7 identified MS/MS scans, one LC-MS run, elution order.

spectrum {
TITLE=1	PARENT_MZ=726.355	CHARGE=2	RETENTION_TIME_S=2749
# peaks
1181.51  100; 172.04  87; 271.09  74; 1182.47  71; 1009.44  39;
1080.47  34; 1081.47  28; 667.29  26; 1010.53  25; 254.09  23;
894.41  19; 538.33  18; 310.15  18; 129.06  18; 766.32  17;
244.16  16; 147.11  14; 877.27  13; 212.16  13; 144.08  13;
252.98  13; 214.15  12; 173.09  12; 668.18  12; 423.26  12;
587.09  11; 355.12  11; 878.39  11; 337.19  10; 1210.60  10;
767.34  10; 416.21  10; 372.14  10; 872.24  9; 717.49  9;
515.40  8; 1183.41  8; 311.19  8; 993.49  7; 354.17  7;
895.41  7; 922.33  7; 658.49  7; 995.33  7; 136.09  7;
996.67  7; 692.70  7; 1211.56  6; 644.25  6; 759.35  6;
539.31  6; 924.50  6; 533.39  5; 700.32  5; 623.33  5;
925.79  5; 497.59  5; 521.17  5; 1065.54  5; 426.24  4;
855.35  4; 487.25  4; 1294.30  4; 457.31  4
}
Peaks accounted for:
y1 +K	147.11
y2 +Y	310.15
y3 +L	423.26
y4 +D	538.33
y5 +E	667.29
y6 +V	766.32
y7 +Q	894.41
y8 +D	1009.44
y9 +A	1080.47
y10 +T	1181.51
b2 +NG	172.04
b3 +V	271.09
b4 +T	372.14
y1-H2O	129.06
y4-NH3	521.17
b3-H2O	252.98
b3-NH3	254.09
b4-H2O	354.17
b4-NH3	355.12
b5-NH3	426.24
a2	144.08
p-H2O 2+	717.49
imm Y	136.09
y4 iso1	539.31
y5 iso1	668.18
y7 iso1	895.41
y8 iso1	1010.53
y9 iso1	1081.47
y10 iso1	1182.47
Interpretation: NGVTADQVEDLYK
Conf.: 99%
Calculated monoisotopic mass: 1450.6940 Da | Residues whose order the peaks leave open: N1-G2

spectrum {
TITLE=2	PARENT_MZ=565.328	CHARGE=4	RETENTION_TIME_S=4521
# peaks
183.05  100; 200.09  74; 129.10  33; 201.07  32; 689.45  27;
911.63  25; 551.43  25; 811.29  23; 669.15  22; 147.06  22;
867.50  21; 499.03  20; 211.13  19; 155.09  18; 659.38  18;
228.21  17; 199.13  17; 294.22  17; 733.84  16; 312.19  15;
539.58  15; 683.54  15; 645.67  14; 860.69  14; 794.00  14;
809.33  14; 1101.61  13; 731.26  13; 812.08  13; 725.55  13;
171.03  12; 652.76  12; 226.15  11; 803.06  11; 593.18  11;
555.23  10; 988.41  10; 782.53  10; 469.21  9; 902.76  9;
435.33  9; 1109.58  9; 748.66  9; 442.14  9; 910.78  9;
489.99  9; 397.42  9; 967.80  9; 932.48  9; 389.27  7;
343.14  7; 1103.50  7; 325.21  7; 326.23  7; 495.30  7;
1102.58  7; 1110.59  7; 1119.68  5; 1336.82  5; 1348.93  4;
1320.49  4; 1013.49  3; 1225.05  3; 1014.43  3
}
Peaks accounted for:
y1 +K	147.06
y3 +NK	389.27
y7	867.50
y8 2+ +E	499.03
y9 +L	1109.58
y11 +NL	1336.82
y11 2+	669.15
y12 2+ +L	725.55
y13 2+ +N	782.53
y14 2+ +G	811.29
y15 2+ +V	860.69
y17 2+ +LT	967.80
y17 3+	645.67
b2 +NL	228.21
b3 +P	325.21
b8	809.33
y1-H2O	129.10
b2-NH3	211.13
a2	200.09
y9 iso1	1110.59
Interpretation: NLPLTVGNLNLLEHEVLNKK
Conf.: 99%
Calculated monoisotopic mass: 2257.2794 Da | Residues whose order the peaks leave open: N1-L2, L4-T5, N10-L11, H14-L17, N18-K19

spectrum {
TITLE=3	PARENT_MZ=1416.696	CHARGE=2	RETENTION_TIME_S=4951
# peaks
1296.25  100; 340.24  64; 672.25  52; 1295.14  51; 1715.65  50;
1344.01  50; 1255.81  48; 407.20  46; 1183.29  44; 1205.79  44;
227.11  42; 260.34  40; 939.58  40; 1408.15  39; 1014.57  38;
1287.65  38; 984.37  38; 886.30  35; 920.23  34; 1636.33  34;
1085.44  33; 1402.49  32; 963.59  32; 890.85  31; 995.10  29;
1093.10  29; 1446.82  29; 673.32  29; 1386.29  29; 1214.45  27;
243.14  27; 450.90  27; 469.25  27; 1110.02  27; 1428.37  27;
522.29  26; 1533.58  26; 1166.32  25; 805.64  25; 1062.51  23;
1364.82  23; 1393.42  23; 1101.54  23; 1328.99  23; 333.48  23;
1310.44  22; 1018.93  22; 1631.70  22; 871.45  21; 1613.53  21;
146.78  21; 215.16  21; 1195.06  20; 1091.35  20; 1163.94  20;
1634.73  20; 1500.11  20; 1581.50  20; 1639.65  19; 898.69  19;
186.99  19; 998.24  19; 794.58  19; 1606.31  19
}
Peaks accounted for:
y2 +IK	260.34
y3 +F	407.20
y4 +D	522.29
y13	1446.82
y14 +S	1533.58
y15 +T	1634.73
b3 +IEP	340.24
b4 +E	469.25
b9	984.37
b10 +T	1085.44
b19 2+	1014.57
a2	215.16
b2 or y2-NH3	243.14
Interpretation: IEPELESDATITSHDSSTNGLIDFIK
Conf.: 99%
Calculated monoisotopic mass: 2831.3713 Da | From protein: Glucose-6-phosphate isomerase (gpi.L, A0A1L8GL32) | Residues whose order the peaks leave open: I1-P3, L5-A9, H14-N19, G20-I22, I25-K26

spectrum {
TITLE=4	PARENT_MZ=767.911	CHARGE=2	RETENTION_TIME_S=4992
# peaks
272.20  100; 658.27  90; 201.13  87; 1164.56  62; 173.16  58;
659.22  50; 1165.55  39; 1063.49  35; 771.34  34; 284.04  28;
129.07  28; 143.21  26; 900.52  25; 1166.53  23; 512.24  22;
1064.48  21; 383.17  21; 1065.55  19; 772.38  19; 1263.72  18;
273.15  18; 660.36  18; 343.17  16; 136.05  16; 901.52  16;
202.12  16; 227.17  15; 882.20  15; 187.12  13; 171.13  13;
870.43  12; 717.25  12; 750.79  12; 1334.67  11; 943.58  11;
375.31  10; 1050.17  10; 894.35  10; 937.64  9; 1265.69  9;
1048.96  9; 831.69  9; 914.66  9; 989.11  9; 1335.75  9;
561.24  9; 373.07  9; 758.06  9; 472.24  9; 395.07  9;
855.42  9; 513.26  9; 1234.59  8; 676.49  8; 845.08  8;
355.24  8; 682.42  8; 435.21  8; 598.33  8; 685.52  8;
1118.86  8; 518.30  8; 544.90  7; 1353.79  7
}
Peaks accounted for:
y3 +VEK	375.31
y4 +W	561.24
y5 +P	658.27
y6 +L	771.34
y7 +E	900.52
y8 +Y	1063.49
y9 +T	1164.56
y10 +V	1263.72
y11 +A	1334.67
b2 +SL	201.13
b3 +A	272.20
b5 +VT	472.24
y1-H2O	129.07
a2	173.16
a4	343.17
imm Y	136.05
y5 iso1	659.22
y6 iso1	772.38
y7 iso1	901.52
y8 iso1	1064.48
y9 iso1	1165.55
y11 iso1	1335.75
Interpretation: SLAVTYELPWVEK
Conf.: 99%
Calculated monoisotopic mass: 1533.8079 Da | Residues whose order the peaks leave open: S1-L2, V11-K13

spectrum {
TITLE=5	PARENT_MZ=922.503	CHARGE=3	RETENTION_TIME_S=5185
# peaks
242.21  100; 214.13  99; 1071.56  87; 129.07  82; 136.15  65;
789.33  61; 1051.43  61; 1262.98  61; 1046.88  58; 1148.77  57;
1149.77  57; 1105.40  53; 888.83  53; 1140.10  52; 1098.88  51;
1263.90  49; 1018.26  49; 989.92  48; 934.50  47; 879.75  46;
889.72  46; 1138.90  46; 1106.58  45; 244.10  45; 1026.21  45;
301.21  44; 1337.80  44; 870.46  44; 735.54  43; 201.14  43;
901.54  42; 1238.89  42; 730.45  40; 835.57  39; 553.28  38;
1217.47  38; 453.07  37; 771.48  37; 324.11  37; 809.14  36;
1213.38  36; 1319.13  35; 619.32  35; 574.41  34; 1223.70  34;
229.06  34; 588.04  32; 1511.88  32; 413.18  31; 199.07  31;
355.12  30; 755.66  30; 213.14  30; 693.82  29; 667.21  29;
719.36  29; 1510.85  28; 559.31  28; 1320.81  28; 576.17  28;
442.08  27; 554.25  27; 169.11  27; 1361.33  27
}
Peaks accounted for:
y5	619.32
y7 +AV	789.33
y9 +YV	1051.43
y11 +TA	1223.70
y14 +SSL	1510.85
y14 2+	755.66
y18 2+	934.50
y22 2+	1148.77
y23 2+ +E	1213.38
y23 3+	809.14
y24 2+ +V	1262.98
y25 2+ +I	1319.13
b2 +QI	242.21
b7	771.48
y1-H2O	129.07
a2	214.13
imm Y	136.15
y14 iso1	1511.88
Interpretation: QIVETSIQSGVISSLTAYVAVNKETK
Conf.: 90%
Calculated monoisotopic mass: 2764.4858 Da | From protein: MGC83495 protein (vwa5a.2.L, Q6IND5) | Residues whose order the peaks leave open: T5-I7, S9-I12, S13-L15, T16-A17, Y18-V19, A20-V21, N22-K26

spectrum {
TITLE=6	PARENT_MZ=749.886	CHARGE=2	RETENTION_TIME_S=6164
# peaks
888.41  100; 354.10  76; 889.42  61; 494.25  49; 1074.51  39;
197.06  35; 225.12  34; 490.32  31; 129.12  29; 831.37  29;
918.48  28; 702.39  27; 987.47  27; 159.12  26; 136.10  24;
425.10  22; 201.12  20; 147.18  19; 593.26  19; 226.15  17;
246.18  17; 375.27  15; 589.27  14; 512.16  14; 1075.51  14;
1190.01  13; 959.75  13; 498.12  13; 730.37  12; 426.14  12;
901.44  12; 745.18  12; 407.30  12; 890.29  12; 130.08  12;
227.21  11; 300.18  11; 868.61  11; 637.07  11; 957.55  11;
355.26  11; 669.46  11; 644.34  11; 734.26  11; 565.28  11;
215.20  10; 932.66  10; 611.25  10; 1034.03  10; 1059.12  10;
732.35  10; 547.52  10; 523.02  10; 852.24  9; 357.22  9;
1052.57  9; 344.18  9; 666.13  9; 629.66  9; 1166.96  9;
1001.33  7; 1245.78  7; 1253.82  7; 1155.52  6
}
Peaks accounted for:
y1 +K	147.18
y2 +V	246.18
y3 +E	375.27
y4 +D	490.32
y5 +V	589.27
y6 +L	702.39
y7 +E	831.37
y8 +G	888.41
y9 +V	987.47
y10 +S	1074.51
b2 +(-17.03)-QL	225.12
b3 +E	354.10
b4 +A	425.10
b5 +S	512.16
b6 +V	611.25
y1-H2O	129.12
b6-H2O	593.26
a2	197.06
y9 2+ or b5-H2O	494.25
b3 iso1	355.26
y8 iso1	889.42
y10 iso1	1075.51
Interpretation: (-17.03)-QLEASVGELVDEVK
Conf.: 99%
Calculated monoisotopic mass: 1497.7563 Da | Residues whose order the peaks leave open: Q1-L2

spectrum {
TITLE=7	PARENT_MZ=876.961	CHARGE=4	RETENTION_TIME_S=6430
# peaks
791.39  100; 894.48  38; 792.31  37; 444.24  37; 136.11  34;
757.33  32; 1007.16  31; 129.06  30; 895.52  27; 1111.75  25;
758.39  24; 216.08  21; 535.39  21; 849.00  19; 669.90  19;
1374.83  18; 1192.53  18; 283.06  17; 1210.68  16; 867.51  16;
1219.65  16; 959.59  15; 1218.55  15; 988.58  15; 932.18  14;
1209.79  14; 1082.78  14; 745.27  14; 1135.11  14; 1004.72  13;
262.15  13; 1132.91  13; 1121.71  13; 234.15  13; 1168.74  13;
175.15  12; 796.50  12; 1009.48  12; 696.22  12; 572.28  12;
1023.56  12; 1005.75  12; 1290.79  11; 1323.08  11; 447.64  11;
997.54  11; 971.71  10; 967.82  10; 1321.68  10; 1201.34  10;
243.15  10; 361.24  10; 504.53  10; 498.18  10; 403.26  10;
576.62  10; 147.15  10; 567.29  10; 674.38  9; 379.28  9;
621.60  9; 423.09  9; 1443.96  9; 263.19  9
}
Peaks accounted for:
y1 +R	175.15
y4 +PGD	444.24
y5 +K	572.28
y14 2+	796.50
y17 2+ +TAV	932.18
y18 2+ +L	988.58
y26 2+	1443.96
b2 +NF	262.15
b20 2+	1132.91
b22 2+ +AT	1218.55
a2	234.15
Interpretation: NFDEILRVVDSLQLTAVHNVATPVDWKPGDR
Conf.: 90%
Calculated monoisotopic mass: 3503.8161 Da | Residues whose order the peaks leave open: N1-F2, D3-I5, L6-Q13, T15-V17, H18-V20, A21-T22, P23-W26, P28-D30

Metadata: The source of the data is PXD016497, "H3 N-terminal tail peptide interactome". Taxonomy: Xenopus laevis. The sample: material: egg extract; extract: biotinylated H3.3 N-terminal tail peptide pull-down, streptavidin beads. The digest was prepared with trypsin. Spectra were recorded on Orbitrap Fusion using HCD fragmentation. Low-resolution MS/MS; allow 0.5 m/z on fragment masses.